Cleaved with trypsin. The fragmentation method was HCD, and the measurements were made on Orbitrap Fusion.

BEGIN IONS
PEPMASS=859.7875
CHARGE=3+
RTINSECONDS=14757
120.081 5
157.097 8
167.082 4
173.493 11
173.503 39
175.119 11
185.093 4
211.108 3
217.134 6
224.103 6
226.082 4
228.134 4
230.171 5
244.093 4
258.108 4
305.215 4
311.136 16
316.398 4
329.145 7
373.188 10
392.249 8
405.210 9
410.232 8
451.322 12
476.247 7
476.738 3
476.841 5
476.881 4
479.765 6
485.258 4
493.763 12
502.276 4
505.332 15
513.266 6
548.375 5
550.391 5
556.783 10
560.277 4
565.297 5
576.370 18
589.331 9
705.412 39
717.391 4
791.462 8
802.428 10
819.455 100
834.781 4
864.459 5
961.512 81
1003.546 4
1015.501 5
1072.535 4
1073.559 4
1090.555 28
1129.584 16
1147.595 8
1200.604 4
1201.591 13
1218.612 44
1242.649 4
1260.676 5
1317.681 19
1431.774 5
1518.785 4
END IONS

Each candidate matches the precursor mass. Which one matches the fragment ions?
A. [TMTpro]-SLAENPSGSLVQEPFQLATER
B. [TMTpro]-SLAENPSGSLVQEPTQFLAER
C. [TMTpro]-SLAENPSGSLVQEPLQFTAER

A = [TMTpro]-SLAENPSGSLVQEPFQLATER.

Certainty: confident
Fragment matches: 120.081 imm F, 157.097 internal PS-CO, 167.082 internal PS-H2O, 175.119 y1, 185.093 internal PS, 226.082 internal EN-H2O, 228.134 internal VQ, 244.093 internal EN, 258.108 internal QE, 305.215 intact tag, 329.145 internal PSGS, 373.188 internal PFQ, 392.249 b1, 405.210 y3, 476.247 y4, 505.332 b2, 548.375 a3, 576.370 b3, 589.331 y5, 705.412 b4, 717.391 y6, 791.462 a5, 802.428 b5-NH3, 819.455 b5, 864.459 y7, 961.512 y8, 1003.546 b7, 1072.535 y9-H2O, 1090.555 y9, 1129.584 b9-H2O, 1147.595 b9, 1200.604 y10-H2O, 1201.591 y10-NH3, 1218.612 y10, 1260.676 b10, 1317.681 y11